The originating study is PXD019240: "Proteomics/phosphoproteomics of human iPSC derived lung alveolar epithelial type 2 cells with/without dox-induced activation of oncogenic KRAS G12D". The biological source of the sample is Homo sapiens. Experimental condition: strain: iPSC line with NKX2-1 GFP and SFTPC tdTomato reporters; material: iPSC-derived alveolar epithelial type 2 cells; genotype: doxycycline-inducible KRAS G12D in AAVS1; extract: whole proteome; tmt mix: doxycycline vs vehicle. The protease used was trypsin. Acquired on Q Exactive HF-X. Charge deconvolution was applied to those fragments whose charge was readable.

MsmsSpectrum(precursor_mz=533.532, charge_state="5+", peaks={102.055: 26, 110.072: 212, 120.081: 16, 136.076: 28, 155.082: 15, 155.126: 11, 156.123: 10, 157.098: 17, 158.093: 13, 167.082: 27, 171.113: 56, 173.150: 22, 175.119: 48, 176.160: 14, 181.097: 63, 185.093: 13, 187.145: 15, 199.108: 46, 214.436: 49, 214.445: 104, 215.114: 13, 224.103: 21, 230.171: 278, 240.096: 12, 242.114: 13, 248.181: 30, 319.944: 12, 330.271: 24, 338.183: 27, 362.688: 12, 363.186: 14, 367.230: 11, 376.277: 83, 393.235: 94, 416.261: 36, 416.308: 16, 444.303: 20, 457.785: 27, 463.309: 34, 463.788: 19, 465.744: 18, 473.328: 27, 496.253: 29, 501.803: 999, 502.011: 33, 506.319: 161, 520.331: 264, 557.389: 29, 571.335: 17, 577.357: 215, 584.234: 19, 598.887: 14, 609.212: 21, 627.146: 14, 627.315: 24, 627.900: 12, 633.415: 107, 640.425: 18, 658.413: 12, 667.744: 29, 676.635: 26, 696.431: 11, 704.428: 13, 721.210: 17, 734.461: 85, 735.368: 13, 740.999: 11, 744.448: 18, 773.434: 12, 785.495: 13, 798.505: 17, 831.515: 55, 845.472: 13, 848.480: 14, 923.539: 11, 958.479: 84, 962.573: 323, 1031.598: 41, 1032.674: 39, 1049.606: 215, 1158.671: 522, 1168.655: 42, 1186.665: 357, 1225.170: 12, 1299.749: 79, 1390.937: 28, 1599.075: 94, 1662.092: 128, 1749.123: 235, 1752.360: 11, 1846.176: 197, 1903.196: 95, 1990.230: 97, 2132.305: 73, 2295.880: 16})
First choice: [TMT6plex]-YLAPSGPSGTLK[TMT6plex]AGK[TMT6plex]ATK[TMT6plex]
Chance of being right: 0.99
Mods: a TMT 6/10/11-plex tag on the N-terminus, a TMT 6/10/11-plex tag on K12, a TMT 6/10/11-plex tag on K15 and a TMT 6/10/11-plex tag on K18
Formula: C110[13C]16H211N25[15N]4O32
Explained intensity: 26%
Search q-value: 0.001
Protein's organism: Homo sapiens
Observed mass: 2662.624 Da
Peaks accounted for: 230.171 -> whole tag | 1749.123 -> y11 | 577.357 -> b3 | 1846.176 -> y12 | 506.319 -> b2 | 1662.092 -> y10 | 1990.230 -> y14 | 1903.196 -> y13 | 393.235 -> b1 | 376.277 -> y1 | 502.011 -> y8+++ | 136.076 -> immonium Y | 1390.937 -> y7 | 224.103 -> internal-PSG-H2O | 242.114 -> internal-PSG | 696.431 -> y15+++